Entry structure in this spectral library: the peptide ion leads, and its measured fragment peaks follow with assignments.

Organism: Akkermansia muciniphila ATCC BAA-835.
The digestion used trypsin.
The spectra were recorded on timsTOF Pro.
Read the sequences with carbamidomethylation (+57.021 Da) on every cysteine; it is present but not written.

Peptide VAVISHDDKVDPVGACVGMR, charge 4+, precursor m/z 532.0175
217.08 5
264.14 6
269.16 4
288.13 8
296.16 4
311.64 5 y5(2+)
322.68 9
346.15 10 y3-NH3
363.18 33 y3
376.17 4
385.79 4
427.23 6
448.75 5
451.21 5
454.21 5
455.15 11 SHDD internal
457.16 4
457.75 4
459.24 8 b13(3+)
462.25 47 y4
469.76 5
473.59 4
473.73 30 y9(2+)
475.73 5
504.23 5
509.23 5
511.77 5
518.72 4
525.23 7
525.28 5
527.27 4
533.77 8
533.97 4
539.78 6
540.77 29
541.26 7
547.24 7
547.26 5
553.28 12
567.24 5
571.19 4
571.21 4
583.79 5
589.27 6
589.31 16
589.80 13
589.82 5
593.32 5
595.29 8
609.29 4
619.30 9 y17(3+)
622.28 43 y5
624.83 7
625.33 15
625.81 6
638.82 15 b12(2+)
652.32 5 y18(3+)
654.34 6
654.85 5
667.34 12
670.66 5
685.33 6
685.36 5
689.36 6
693.32 11 y6
717.37 4
717.87 6
735.35 6
741.35 4
742.38 6
750.33 100 y7
750.35 4
788.41 4
792.35 5
795.39 14
797.34 15
848.41 18
854.44 6
872.90 9
892.40 4
894.40 6
910.42 9
934.44 4
946.43 9
946.45 25 y9
950.50 5
964.49 4
967.45 5 b19-NH3(2+)
1008.49 20
1062.48 23
1063.54 25
1063.56 14
1106.55 21
1161.58 8 b11-H2O
1178.59 27
1205.60 15
1276.64 27 b12
1503.77 25 b15
1594.74 16
2025.98 29 y19
Certainty: 99%